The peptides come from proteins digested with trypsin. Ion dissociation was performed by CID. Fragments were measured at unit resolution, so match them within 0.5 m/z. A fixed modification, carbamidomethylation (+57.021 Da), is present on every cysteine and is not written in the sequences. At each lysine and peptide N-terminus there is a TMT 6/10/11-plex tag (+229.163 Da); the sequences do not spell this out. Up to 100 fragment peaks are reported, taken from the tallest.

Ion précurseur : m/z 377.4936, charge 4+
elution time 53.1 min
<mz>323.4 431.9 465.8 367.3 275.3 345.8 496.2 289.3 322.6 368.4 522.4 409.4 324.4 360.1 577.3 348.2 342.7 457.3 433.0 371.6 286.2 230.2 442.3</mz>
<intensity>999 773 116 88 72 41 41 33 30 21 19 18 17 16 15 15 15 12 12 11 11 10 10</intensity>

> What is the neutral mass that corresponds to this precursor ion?
The expression (m/z − 1.00728) × 4 evaluates to 1505.945 Da.

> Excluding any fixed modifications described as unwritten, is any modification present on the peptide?
No, none.

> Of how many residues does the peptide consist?
It contains 9 residues.

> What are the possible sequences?
HPLLGDLRK
Assignment confidence: secure

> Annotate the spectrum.
323.4 y3++ | 465.8 y6++ | 367.3 b1 | 289.3 b3++ | 345.8 b4++ | 431.9 b6++ | 368.4 b1 13C